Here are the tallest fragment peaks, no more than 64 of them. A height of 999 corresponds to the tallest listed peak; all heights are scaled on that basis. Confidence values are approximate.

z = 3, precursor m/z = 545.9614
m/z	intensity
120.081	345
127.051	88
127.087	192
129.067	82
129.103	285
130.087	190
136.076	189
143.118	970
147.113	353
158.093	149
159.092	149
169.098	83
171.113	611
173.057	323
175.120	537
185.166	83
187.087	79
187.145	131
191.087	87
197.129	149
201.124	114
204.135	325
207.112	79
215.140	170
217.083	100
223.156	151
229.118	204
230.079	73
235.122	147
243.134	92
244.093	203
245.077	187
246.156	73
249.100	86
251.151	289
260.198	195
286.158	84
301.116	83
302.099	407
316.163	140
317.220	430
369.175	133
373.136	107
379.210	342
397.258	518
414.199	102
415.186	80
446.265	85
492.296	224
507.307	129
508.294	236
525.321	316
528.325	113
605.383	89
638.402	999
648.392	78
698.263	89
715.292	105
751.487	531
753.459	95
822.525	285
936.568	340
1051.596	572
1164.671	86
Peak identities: internal AG (129.07), y1-H2O (129.10), y1-NH3 (130.09), a2 (143.12), y1 (147.11), b2 (171.11), internal GD (173.06), internal LD-CO (201.12), internal EL-CO (215.14), internal DE-CO (217.08), internal HI-CO (223.16), internal LD (229.12), internal DN (230.08), internal EL (243.13), internal AGD (244.09), internal DE (245.08), internal HI (251.15), y2 (260.20), internal DNA (301.12), internal GDE (302.10), internal AGDE (373.14), internal IQH (379.21), y3 (397.26), internal LDNA (414.20), internal GDEL (415.19), internal IIQH (492.30), y4-H2O (507.31), y4-NH3 (508.29), y4 (525.32), y5 (638.40), y6 (751.49), y7 (822.53), y8 (936.57), y9 (1051.60), y10 (1164.67)
Putative peptide: VAGDELDNAIIQHIK
Probability: 0.99
Next best: none close
PTMs: none; Molecular formula: C71H118N20O24; Bond coverage: 11 of 14; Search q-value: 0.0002; Observed mass: 1634.862 Da

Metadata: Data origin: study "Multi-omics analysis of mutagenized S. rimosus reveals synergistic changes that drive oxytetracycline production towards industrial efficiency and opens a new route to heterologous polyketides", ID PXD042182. Taxonomy: Streptomyces rimosus subsp. rimosus. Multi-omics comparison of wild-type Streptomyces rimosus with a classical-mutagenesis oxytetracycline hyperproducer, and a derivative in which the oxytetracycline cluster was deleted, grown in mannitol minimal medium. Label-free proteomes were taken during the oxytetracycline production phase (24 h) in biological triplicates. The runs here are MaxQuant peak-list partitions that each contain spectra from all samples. Conditions of this sample: material: cells. Cleaved with trypsin. MS instrument: Q Exactive HF. Where isotope peaks gave a fragment's charge, it was converted to its singly charged m/z.